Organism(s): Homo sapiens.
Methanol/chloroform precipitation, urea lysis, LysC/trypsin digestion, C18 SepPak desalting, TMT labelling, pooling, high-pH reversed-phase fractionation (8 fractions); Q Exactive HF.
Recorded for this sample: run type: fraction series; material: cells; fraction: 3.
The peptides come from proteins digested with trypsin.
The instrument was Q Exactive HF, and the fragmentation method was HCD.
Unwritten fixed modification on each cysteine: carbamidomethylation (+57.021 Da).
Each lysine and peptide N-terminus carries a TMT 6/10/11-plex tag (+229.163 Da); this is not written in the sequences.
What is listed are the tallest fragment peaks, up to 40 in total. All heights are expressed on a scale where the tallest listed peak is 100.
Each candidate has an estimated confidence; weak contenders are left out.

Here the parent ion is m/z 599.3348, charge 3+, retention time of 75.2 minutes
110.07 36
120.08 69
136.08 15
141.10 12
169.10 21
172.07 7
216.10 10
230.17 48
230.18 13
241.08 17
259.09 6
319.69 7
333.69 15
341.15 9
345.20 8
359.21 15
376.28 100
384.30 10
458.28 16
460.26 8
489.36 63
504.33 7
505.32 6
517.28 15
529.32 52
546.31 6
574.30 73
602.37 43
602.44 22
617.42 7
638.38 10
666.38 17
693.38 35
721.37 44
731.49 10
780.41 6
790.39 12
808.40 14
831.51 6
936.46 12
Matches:
  ETGGFSQEELLK, 0.99
Modified residues: only the fixed ones
Chemical formula: C74[13C]8H132N16[15N]2O26
Intensity explained: 65%
Bonds covered: 11 of 11
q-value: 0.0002
Organism: Homo sapiens
Observed mass: 1794.983 Da
Order not fixed by the main ion series: none
Peak annotations:
y1: 376.28
b4: 574.30
imm. F: 120.08
y2: 489.36
intact tag: 230.17
b5: 721.37
a5: 693.38
y3: 602.44
internal EE-H2O: 241.08
b1: 359.21
b3: 517.28
b6: 808.40
b6-H2O: 790.39
b7: 936.46
y4: 731.49
internal SQ: 216.10
b2: 460.26
internal EE: 259.09
a6: 780.41
a4: 546.31